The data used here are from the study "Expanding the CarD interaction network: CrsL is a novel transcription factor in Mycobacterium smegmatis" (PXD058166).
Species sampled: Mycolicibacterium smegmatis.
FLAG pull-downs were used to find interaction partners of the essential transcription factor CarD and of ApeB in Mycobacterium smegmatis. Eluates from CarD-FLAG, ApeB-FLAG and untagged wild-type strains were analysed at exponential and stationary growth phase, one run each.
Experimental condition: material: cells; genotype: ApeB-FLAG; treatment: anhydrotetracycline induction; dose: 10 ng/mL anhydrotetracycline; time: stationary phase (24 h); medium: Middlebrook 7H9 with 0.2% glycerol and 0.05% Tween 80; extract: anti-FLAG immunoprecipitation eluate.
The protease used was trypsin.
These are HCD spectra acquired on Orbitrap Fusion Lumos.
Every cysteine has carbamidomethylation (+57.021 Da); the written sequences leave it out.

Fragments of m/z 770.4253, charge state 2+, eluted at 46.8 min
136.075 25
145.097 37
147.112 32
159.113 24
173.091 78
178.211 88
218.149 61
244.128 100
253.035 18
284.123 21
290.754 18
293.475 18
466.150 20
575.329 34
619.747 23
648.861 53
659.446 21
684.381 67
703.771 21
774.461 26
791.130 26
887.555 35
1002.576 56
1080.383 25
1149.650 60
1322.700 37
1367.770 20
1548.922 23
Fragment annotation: y1+ +K = 147.112, y2+ +A = 218.149, y6+ = 659.446, y7+ +D = 774.461, y8+ +L = 887.555, y9+ +D = 1002.576, y10+ +F = 1149.650, y10++ = 575.329, y11++ +F = 648.861, y12+ +A = 1367.770, y12++ = 684.381, b2+ +TA = 173.091, b3+ +A = 244.128, b12+ = 1322.700, a2+ = 145.097
Hits:
- TAAFFDLDKTVIAK - 0.99
Modified residues: none; Calculated mass: 1538.8344 Da; Intensity explained: 67%; Neutral mass: 1538.836 Da